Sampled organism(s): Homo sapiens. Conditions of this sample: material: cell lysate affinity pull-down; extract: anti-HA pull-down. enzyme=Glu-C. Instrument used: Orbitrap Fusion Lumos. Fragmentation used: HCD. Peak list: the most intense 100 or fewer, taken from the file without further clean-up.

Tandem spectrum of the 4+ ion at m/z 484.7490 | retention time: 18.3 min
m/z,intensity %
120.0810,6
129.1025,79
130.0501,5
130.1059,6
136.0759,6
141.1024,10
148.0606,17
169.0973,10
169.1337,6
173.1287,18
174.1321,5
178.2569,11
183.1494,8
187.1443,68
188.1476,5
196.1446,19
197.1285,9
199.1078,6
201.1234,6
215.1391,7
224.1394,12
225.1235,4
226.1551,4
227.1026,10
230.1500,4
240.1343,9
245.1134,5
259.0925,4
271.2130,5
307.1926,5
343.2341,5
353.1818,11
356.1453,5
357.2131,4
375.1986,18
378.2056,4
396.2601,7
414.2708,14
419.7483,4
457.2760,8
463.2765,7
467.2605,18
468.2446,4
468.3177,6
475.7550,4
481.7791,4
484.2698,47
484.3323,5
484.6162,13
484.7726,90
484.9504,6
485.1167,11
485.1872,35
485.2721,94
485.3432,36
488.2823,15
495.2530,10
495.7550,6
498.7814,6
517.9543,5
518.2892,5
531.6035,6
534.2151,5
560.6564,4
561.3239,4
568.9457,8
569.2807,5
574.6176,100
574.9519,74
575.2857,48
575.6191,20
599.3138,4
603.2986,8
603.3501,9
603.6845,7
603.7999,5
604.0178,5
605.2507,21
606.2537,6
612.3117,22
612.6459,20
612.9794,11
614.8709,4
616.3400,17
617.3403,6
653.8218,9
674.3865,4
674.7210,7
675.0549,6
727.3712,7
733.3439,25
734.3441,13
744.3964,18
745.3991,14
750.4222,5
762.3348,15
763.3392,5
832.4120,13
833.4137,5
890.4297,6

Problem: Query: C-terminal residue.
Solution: Glutamate [E].

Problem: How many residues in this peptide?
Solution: The peptide has 17 residues.

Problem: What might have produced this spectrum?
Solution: TIC[+57.0215]RVTGGMKVKADRDE, probability 99%

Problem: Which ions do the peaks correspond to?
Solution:
ion	m/z
y15^3	574.6176
y15^3 M+1	574.9519
a2	187.1443
y15^3 M+2	575.2857
y6	733.3439
y16^3	612.3117
y5	605.2507
y15^3 M+3	575.6191
y16^3 M+1	612.6459
y1	148.0606
y7	832.4120
y6 M+1	734.3441
y16^3 M+2	612.9794
y12^2	653.8218
b2-H2O	197.1285
y11^2	603.2986
b2	215.1391
y5 M+1	606.2537
y1-H2O	130.0501
y11^2 M+1	603.7999
y7 M+1	833.4137
a2 M+1	188.1476
y4	534.2151

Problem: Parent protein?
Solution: Small ribosomal subunit protein uS11 (RPS14, P62263), residues 52 to 68.

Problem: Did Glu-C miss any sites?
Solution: No missed cleavages.

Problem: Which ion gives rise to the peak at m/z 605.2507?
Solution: The ion y5 gives the peak at m/z 605.2507; it corresponds to the last 5 residues (ADRDE), charge 1+.

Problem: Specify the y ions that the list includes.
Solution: y1, y4, y5, y6, y7, y11, y12, y15 and y16.